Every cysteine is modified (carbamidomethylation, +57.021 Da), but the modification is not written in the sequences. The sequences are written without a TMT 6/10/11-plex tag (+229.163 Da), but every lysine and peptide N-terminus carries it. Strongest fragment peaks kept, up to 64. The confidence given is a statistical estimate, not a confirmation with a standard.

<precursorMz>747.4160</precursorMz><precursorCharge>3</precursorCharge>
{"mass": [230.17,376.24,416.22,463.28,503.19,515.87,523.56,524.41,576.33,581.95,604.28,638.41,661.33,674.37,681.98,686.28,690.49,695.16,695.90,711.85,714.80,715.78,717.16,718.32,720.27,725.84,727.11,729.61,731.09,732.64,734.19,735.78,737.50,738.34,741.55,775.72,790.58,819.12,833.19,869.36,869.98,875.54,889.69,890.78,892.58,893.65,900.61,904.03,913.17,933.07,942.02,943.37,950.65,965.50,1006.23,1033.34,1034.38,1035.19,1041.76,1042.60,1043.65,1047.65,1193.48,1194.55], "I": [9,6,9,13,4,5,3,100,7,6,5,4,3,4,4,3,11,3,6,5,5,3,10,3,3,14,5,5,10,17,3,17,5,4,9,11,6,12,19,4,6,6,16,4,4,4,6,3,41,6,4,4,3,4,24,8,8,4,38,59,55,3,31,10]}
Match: WSTGGCSIDKNISK (prob. 99%)
Precursor mass error: +1.0 ppm | Intensity explained: 47% | Protein: Nucleoporin NUP145 (NUP145, P49687) | Residues: 949-962 | Measured neutral mass: 2239.226 Da | Residues the ladder does not order: G5-C6
Ions assigned: 376.24 -> y1; 463.28 -> y2; 690.49 -> y4; 1047.65 -> y5; 524.41 -> y5^2; 581.95 -> y6^2; 638.41 -> y7^2; 681.98 -> y8^2; 790.58 -> y10^2; 819.12 -> y11^2; 869.36 -> y12^2; 913.17 -> y13^2; 416.22 -> b1; 503.19 -> b2; 604.28 -> b3; 661.33 -> b4; 965.50 -> b7; 1193.48 -> b9; 775.72 -> b10^2; 833.19 -> b11^2; 889.69 -> b12^2; 933.07 -> b13^2; 741.55 -> prec-H2O^3; 1194.55 -> b9+i

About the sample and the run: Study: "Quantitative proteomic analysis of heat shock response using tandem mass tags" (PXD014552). The specimen is from Saccharomyces cerevisiae. Experimental condition: run type: fraction series; method: TMT 2-plex, multinotch SPS-MS3, Orbitrap Fusion; fraction: super-fraction 1. MS2 resolution: low (0.5 m/z tolerance).